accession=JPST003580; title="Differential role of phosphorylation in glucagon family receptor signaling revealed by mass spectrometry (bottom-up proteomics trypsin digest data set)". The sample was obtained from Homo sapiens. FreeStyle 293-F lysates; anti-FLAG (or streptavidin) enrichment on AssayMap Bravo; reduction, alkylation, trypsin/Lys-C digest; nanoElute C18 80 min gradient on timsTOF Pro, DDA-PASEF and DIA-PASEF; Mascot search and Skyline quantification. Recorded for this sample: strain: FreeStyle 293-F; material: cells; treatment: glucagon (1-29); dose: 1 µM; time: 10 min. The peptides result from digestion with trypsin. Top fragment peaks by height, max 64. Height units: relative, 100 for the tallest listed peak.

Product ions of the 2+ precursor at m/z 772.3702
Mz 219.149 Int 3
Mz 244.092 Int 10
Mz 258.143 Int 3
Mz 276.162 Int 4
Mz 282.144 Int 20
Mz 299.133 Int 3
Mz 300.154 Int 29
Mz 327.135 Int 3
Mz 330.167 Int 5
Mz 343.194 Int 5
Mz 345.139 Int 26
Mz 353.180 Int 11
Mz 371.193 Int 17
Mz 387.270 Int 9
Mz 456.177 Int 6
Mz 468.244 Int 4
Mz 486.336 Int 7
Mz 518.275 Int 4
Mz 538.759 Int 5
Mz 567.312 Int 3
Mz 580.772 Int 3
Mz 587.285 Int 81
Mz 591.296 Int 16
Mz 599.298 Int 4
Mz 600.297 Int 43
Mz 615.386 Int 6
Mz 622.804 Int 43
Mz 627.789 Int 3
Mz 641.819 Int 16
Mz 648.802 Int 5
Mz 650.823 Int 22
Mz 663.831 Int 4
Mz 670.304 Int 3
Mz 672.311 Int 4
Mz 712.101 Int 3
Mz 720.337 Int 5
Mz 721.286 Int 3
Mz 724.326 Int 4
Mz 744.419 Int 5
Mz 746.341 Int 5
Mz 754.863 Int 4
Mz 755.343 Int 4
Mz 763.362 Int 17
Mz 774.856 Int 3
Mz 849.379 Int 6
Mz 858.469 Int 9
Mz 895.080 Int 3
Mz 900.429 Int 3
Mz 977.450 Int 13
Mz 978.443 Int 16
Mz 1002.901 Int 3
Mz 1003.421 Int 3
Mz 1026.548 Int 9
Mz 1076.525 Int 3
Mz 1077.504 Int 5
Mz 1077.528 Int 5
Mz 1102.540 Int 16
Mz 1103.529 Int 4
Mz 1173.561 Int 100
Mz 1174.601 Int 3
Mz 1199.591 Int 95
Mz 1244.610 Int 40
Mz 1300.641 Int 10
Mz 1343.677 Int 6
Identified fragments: 1199.591 = y10 | 600.297 = y10^2 | 345.139 = b3 | 650.823 = y11^2 | 763.362 = p-H2O^2 | 1102.540 = y9 | 591.296 = y10-H2O^2 | 641.819 = y11-H2O^2 | 1300.641 = y11 | 244.092 = b2 | 387.270 = y3 | 858.469 = y7 | 486.336 = y4 | 615.386 = y5 | 744.419 = y6 | 327.135 = b3-H2O
Rank 1: DQTPDENEEVIVR
Certainty: 90%
Formula: C63H102N18O27
Monoisotopic mass: 1542.7162 Da
Error: +6.3 ppm
Bond coverage: 8 of 12
Measured neutral mass: 1542.726 Da
Looks chimeric with: EAVAPVQEESDLEK (2+), giving 300.154 = b3 | 371.193 = b4 | 468.244 = b5 | 567.312 = b6 | 720.337 = y6 | 849.379 = y7 | 1173.561 = y10